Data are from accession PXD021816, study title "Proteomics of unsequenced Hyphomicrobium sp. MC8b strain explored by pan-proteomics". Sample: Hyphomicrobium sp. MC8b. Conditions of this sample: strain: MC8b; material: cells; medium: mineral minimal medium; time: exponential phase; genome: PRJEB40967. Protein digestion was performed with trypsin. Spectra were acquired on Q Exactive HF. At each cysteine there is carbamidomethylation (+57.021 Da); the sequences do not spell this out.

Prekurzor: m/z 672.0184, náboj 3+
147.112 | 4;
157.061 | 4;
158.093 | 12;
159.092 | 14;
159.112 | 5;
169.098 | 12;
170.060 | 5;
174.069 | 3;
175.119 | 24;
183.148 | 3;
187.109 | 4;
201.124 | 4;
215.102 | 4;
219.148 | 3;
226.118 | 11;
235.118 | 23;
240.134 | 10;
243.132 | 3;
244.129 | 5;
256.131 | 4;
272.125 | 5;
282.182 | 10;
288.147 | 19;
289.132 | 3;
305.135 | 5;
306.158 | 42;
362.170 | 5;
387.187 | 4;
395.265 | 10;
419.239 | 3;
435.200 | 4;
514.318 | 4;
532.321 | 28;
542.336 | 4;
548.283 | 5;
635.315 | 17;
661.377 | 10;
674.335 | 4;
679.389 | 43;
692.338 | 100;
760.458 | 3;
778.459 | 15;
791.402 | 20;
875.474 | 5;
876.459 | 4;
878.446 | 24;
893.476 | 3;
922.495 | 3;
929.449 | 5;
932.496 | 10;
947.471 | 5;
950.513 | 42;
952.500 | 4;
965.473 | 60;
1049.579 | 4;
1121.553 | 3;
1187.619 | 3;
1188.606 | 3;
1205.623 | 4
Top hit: unidentified
Precursor neutral mass: 2013.033 Da